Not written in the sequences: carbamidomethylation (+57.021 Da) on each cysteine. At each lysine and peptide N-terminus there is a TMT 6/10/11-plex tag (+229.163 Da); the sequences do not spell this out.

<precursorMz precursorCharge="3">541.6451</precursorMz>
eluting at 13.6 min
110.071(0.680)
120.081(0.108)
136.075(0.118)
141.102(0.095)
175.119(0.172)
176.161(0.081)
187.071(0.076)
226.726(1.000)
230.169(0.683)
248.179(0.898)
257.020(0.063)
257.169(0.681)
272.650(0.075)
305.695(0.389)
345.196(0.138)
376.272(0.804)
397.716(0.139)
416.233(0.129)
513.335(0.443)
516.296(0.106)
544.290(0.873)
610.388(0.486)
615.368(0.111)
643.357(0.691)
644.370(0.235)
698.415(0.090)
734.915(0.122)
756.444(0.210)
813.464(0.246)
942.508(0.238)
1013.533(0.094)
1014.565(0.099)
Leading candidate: DAQVLGEAPHK 99%
Modified residues: only the fixed ones | Theoretical neutral mass: 1621.9194 Da | Mass error: -3.6 ppm | Cleavages seen: 10 of 10 | Observed mass: 1621.913 Da | Termini: one end was not made by the enzyme | Order taken from the database: none
Ion assignments: imm H = 110.071, GE internal = 187.071, intact tag = 230.169, y2++ = 257.169, y3++ = 305.695, b1 = 345.196, y1 = 376.272, b2 = 416.233, y2 = 513.335, a3 = 516.296, b3 = 544.290, y3 = 610.388, a4 = 615.368, b4 = 643.357, b4 M+1 = 644.370, b5 = 756.444, b6 = 813.464, b7 = 942.508, b8 = 1013.533

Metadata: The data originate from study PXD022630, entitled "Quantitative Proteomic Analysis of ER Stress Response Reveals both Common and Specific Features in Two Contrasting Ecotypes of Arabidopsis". This sample is of Arabidopsis thaliana origin. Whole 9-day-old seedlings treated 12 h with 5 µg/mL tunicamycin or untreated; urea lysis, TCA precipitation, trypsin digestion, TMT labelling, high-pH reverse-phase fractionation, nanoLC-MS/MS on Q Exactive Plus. Experimental condition: material: whole seedlings. For digestion, trypsin was used. Dissociation method: HCD.